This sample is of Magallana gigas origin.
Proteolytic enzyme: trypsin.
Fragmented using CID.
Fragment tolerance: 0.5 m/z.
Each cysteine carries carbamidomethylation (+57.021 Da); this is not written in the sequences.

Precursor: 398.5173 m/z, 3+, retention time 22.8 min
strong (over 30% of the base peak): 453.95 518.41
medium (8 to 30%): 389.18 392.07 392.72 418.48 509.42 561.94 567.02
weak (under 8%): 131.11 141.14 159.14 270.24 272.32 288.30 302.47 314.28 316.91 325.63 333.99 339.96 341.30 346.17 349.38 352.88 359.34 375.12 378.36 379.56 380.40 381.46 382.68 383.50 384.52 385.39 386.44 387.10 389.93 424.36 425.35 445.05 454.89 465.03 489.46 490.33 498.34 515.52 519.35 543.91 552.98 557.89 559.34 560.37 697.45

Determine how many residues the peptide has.
Residue count: 11.

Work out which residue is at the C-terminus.
It is arginine (R).

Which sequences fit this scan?
ASEAMTFHGSR
Probability correct: 0.99

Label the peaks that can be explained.
m/z 518.41: y(9) 2+
m/z 453.95: y(8) 2+
m/z 561.94: y(10) 2+
m/z 392.72: parent-H2O 3+
m/z 509.42: y(9)-H2O 2+
m/z 418.48: y(7) 2+
m/z 352.88: y(6) 2+
m/z 159.14: b(2)
m/z 270.24: b(3)-H2O

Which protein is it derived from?
Transmembrane protein 256-like protein (A0A8W8IG60), residues 41 to 51.

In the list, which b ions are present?
b2.